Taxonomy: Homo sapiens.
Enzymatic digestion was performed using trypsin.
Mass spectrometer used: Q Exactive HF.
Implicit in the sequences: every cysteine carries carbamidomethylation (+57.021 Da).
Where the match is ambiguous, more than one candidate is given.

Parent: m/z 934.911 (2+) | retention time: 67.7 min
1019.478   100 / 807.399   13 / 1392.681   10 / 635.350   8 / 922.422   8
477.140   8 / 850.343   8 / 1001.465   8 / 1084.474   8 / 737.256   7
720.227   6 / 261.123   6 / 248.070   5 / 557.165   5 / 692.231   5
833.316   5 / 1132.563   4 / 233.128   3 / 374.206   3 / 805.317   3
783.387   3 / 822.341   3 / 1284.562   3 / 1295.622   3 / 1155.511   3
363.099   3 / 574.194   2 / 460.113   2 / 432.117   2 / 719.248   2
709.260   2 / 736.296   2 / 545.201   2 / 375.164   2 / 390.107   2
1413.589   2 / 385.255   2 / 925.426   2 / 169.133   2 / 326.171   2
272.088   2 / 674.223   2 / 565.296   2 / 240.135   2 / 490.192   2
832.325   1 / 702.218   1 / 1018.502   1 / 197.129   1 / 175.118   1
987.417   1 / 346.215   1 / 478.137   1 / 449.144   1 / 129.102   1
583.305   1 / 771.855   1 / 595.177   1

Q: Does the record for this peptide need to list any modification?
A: Affirmative: deamidation on N9.

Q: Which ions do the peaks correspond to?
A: y1 +R at 175.118; y3 +PL at 385.255; y5 +YS at 635.350; y7 +GD at 807.399; y8 +N[+0.9840] at 922.422; y9 +P at 1019.478; y10 +I at 1132.563; y11 +Y at 1295.622; y12 +P at 1392.681; b2 +SC at 248.070; b3 +D at 363.099; b4 +N at 477.140; b5 +P at 574.194; b6 +Y at 737.256; b7 +I at 850.343; y9-H2O at 1001.465; b4-NH3 at 460.113; b5-NH3 at 557.165; b6-H2O at 719.248; b6-NH3 at 720.227; b7-H2O at 832.325; b7-NH3 at 833.316; a4 at 449.144; a6 at 709.260; a7 at 822.341; internal-PY-CO at 233.128; internal-PY at 261.123; internal-IPN[+0.9840] at 326.171; internal-PYI at 374.206; internal-NPY at 375.164; internal-CDN at 390.107; internal-DNPY at 490.192

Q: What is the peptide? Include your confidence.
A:
  SCDNPYIPN[+0.9840]GDYSPLR - secure, 99%

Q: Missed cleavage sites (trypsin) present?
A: Zero missed sites.

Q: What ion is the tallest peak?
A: m/z 1019.478 is y9: the last 9 residues (PNGDYSPLR), charge 1+.

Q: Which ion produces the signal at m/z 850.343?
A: m/z 850.343 is due to b7, that is, the first 7 residues (SCDNPYI), charge 1+.